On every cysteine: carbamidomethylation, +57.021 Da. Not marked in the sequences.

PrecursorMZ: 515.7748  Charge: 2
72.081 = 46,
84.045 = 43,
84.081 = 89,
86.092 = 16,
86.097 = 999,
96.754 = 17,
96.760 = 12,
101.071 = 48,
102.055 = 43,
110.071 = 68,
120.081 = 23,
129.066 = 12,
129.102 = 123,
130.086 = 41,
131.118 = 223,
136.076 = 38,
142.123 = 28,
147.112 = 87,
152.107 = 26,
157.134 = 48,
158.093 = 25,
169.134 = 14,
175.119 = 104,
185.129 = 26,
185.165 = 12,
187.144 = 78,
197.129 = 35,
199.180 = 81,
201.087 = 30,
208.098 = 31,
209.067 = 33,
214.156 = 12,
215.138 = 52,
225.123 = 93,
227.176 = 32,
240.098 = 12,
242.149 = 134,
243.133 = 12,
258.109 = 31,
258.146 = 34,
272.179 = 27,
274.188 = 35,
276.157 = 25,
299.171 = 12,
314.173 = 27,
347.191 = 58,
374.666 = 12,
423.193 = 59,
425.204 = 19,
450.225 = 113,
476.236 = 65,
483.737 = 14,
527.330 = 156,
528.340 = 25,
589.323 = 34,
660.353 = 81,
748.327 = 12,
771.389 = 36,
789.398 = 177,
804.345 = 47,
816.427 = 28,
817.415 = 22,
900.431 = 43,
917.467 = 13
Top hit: LQEAIEAEK (0.99)
Mods: none
Formula: C44H75N11O17
Monoisotopic mass: 1029.5342 Da
Error: +0.8 ppm
What each peak is:
84.045 → E-H2O immonium
84.081 → K-NH3 immonium
86.097 → L/I immonium
101.071 → Q immonium
102.055 → E immonium
129.102 → y1-H2O
130.086 → y1-NH3
147.112 → y1
157.134 → internal-AI-CO
185.129 → internal-AI
201.087 → internal-EA
214.156 → a2
215.138 → internal-IE-CO
225.123 → b2-NH3
240.098 → internal-QE-H2O
242.149 → b2
243.133 → internal-IE
258.109 → internal-QE
258.146 → y2-H2O
276.157 → y2
314.173 → internal-EAI
347.191 → y3
425.204 → b4-NH3
450.225 → y8-H2O 2+
476.236 → y4
589.323 → y5
660.353 → y6
771.389 → y7-H2O
789.398 → y7
900.431 → y8-NH3
917.467 → y8

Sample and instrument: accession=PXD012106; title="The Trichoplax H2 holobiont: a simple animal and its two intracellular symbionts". The sample material stems from Trichoplax sp. H2. Conditions of this sample: material: whole animals. The digestion used trypsin. The fragmentation method was HCD, and the measurements were made on Q Exactive.